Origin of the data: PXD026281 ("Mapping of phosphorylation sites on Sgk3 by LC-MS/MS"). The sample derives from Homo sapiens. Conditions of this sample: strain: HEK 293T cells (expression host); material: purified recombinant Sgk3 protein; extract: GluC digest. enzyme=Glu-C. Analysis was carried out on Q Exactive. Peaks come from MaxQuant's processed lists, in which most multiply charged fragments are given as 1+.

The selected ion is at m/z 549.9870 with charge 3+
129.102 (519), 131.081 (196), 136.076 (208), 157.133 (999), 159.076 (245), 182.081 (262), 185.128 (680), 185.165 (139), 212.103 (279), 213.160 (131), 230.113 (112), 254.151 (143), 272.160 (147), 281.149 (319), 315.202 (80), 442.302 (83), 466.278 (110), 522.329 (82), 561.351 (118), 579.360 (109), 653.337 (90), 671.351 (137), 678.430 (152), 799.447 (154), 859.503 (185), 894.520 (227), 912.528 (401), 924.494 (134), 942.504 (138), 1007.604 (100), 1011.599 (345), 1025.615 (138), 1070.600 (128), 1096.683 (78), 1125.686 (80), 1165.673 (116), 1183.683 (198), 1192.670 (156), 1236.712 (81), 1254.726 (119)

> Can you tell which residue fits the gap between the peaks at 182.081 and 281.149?
The match is valine (V): gap 99.068, residue mass 99.068.

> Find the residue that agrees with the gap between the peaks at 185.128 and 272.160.
With a residue mass of 87.032, serine (S) matches the gap of 87.032.

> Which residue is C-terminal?
It is tyrosine (Y).

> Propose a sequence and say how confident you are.
IASALGYLHSIKIVY
Estimated confidence: very high
Runners-up: none

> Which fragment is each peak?
131.081 [int. AS-CO] | 136.076 [immonium Y] | 157.133 [a(2)] | 159.076 [int. AS] | 182.081 [y(1)] | 185.128 [b(2)] | 185.165 [int. IV-CO] | 212.103 [int. ASA-H2O] | 213.160 [int. IV] | 230.113 [int. ASA] | 254.151 [b(3)-H2O] | 272.160 [b(3)] | 281.149 [y(2)] | 442.302 [int. SIKI] | 466.278 [int. HSIK] | 522.329 [y(4)] | 859.503 [y(7)] | 1192.670 [y(10)] | 1236.712 [b(12)-H2O] | 1254.726 [b(12)]